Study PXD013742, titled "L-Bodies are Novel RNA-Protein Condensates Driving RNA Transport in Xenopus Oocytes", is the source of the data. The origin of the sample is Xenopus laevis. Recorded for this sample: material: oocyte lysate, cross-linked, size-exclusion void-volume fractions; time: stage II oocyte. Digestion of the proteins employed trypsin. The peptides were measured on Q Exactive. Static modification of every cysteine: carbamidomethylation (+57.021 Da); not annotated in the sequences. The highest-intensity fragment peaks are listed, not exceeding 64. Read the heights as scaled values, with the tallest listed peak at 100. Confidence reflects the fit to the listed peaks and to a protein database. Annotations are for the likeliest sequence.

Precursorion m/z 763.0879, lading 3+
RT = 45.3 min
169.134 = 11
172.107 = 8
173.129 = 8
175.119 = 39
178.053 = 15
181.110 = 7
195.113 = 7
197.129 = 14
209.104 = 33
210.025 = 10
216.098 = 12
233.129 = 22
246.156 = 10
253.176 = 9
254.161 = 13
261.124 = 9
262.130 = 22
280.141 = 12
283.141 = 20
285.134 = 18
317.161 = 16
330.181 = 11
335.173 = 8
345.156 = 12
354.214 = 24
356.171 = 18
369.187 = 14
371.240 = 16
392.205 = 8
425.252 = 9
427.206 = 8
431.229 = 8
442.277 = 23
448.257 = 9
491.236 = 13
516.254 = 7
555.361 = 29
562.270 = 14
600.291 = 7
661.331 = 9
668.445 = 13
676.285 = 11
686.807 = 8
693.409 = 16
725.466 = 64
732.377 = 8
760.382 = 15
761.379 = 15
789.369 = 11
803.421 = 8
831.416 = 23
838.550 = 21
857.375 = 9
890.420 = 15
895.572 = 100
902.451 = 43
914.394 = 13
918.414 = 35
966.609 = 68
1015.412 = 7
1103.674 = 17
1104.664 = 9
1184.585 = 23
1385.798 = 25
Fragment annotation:
y1 +R	175.119
y3 +PV	371.240
y4 +A	442.277
y5 +I	555.361
y6 +I	668.445
y7 +G	725.466
y8 +L	838.550
y9 +G	895.572
y10 +A	966.609
y11 +H	1103.674
y14 +PGQ	1385.798
y14^2+	693.409
b3 +AGS	216.098
b7	760.382
b8 +A	831.416
b9 +A	902.451
b12 +PGQ	1184.585
b13^2+ +H	661.331
y3-NH3	354.214
y4-NH3	425.252
b4-H2O	345.156
a8	803.421
PV-CO internal	169.134
HA-CO internal	181.110
PV internal	197.129
HA internal	209.104
HAA internal	280.141
PGQ internal	283.141
FH internal	285.134
FHA internal	356.171
FHAA internal	427.206
PGQHA internal	491.236
Candidate peptides:
  AGSFLFHAAPGQHAGLGIIAPVR (prob. 99%)
PTMs: none
Formula: C106H163N31O26
Precursor error: +1.4 ppm
Cleavages seen: 14 of 22
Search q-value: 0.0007
From protein: Protein ZAR1-like 1.L (zar1l.L, A0A1L8HJK9)
Species: Xenopus laevis
Order taken from the database: A1-S3, F4-H7, P10-Q12, P21-V22